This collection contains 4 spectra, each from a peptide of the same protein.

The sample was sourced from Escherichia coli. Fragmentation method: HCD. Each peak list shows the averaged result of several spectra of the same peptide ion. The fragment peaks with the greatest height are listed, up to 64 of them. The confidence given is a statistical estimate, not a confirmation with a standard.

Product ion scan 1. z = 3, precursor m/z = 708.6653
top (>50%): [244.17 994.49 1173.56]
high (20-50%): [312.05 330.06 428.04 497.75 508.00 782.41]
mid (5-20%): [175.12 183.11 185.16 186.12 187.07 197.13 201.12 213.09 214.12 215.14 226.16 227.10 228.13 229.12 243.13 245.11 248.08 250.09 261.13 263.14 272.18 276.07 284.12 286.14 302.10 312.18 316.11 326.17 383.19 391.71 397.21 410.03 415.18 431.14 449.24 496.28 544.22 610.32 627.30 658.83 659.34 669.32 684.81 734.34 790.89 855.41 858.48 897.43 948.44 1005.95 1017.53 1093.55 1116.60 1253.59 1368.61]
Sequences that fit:
* LDGEEIVDC[Carbamidomethyl]VPDIGYHHR (confidence 99%)
Ion assignments: 175.12 [y1], 312.18 [y2], 669.32 [y5], 782.41 [y6], 391.71 [y6(2+)], 897.43 [y7], 994.49 [y8], 497.75 [y8(2+)], 1093.55 [y9], 1253.59 [y10], 627.30 [y10(2+)], 1368.61 [y11], 684.81 [y11(2+)], 734.34 [y12(2+)], 790.89 [y13(2+)], 855.41 [y14(2+)], 948.44 [y16(2+)], 1005.95 [y17(2+)], 229.12 [b2], 286.14 [b3], 415.18 [b4], 544.22 [b5], 383.19 [y6-NH3(2+)], 201.12 [a2], 302.10 [internal-DGE], 316.11 [internal-GEE], 326.17 [internal-PDI], 431.14 [internal-DGEE]

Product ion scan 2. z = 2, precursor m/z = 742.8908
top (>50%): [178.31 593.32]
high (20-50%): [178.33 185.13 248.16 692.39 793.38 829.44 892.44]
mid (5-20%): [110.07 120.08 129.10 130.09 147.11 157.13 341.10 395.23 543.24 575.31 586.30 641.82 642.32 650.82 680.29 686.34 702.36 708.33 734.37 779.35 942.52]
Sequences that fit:
* LAENDLHVPTFTK (confidence 99%)
Ion assignments: 147.11 [y1], 248.16 [y2], 395.23 [y3], 593.32 [y5], 692.39 [y6], 829.44 [y7], 942.52 [y8], 586.30 [y10(2+)], 650.82 [y11(2+)], 686.34 [y12(2+)], 185.13 [b2], 543.24 [b5], 793.38 [b7], 892.44 [b8], 129.10 [y1-H2O], 130.09 [y1-NH3], 575.31 [y5-H2O], 641.82 [y11-H2O(2+)], 642.32 [y11-NH3(2+)], 157.13 [a2], 734.37 [p-NH3(2+)], 110.07 [Imm-H], 120.08 [Imm-F]

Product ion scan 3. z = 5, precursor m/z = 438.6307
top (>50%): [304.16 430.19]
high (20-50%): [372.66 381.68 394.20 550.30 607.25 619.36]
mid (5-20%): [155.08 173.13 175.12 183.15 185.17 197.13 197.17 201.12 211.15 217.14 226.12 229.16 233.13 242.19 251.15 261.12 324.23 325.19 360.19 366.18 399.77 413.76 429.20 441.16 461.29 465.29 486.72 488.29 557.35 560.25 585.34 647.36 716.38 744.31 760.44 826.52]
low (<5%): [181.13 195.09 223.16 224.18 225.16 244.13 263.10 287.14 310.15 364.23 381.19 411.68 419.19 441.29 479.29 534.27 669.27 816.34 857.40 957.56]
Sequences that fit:
* KLPKPYVMLFDLHGMDER (confidence 99%)
Ion assignments: 175.12 [y1], 304.16 [y2], 419.19 [y3], 607.25 [y5], 744.31 [y6], 372.66 [y6(2+)], 857.40 [y7], 429.20 [y7(2+)], 486.72 [y8(2+)], 560.25 [y9(2+)], 242.19 [b2], 364.23 [b6(2+)], 826.52 [b7], 413.76 [b7(2+)], 957.56 [b8], 479.29 [b8(2+)], 287.14 [y2-NH3], 224.18 [b2-H2O], 225.16 [b2-NH3], 360.19 [internal-PYV], 366.18 [internal-DLH], 441.16 [internal-HGMD], 488.29 [internal-KPYV], 585.34 [internal-PKPYV], 716.38 [internal-PKPYVM]

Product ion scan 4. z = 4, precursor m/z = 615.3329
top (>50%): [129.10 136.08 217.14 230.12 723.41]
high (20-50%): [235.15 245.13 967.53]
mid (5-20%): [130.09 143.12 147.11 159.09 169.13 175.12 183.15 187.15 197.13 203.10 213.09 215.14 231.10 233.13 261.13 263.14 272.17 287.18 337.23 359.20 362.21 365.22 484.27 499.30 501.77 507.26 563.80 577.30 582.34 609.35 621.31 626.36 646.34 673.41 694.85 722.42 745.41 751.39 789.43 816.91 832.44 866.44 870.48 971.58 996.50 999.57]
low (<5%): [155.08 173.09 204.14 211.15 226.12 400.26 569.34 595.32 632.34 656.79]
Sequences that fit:
* KLPKPYVMLFDLHGMDERLR (confidence 99%)
Ion assignments: 175.12 [y1], 287.18 [y4(2+)], 507.26 [y8(2+)], 563.80 [y9(2+)], 621.31 [y10(2+)], 694.85 [y11(2+)], 751.39 [y12(2+)], 816.91 [y13(2+)], 866.44 [y14(2+)], 996.50 [y16(2+)], 136.08 [Imm-Y]

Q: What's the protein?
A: NADH-quinone oxidoreductase subunit C/D (nuoC, P33599).

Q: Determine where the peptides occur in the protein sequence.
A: KLPKPYVMLFDLHGMDER (62-79), KLPKPYVMLFDLHGMDERLR (62-81), LAENDLHVPTFTK (113-125), LDGEEIVDCVPDIGYHHR (233-250).

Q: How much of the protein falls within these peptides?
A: 51 of 596 amino acid residues (9%).